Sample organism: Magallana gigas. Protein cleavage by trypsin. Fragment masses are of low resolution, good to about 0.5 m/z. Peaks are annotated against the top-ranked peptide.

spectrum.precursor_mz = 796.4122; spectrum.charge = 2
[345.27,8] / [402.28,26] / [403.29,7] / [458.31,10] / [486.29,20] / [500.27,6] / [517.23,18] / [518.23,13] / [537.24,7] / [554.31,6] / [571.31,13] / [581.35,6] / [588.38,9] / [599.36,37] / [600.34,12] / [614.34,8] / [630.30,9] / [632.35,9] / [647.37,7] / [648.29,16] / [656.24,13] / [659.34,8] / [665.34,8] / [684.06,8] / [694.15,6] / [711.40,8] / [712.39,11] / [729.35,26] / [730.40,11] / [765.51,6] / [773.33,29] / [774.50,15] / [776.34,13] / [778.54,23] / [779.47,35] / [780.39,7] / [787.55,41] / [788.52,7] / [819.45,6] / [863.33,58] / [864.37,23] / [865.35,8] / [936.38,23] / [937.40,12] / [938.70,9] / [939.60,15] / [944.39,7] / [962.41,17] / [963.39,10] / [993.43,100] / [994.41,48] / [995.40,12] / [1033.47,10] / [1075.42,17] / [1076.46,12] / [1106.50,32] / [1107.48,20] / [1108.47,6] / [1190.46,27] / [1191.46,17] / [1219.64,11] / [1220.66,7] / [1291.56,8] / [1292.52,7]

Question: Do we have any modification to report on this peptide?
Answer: No modifications to list.

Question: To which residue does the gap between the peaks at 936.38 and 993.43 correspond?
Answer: The match is glycine (G): gap 57.05, residue mass 57.02.

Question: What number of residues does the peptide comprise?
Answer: 15 residues in total.

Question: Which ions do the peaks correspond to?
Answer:
y3+: 345.27
a5+: 458.31
b5+: 486.29
a6+: 571.31
b6-H2O+: 581.35
y5+: 588.38
b6+: 599.36
b6+ M+1: 600.34
b7+: 656.24
y6+: 659.34
y12++: 684.06
y7+: 773.33
y7+ M+1: 774.50
precursor-H2O++: 787.55
b8+: 819.45
y8+: 936.38
y8+ M+1: 937.40
y9+: 993.43
y9+ M+1: 994.41
y10+: 1106.50
y10+ M+1: 1107.48
y11+: 1219.64
y11+ M+1: 1220.66

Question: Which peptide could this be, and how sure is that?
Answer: GPAFLIGYNANELGR
Confidence: 99%
Alternative assignments: none in contention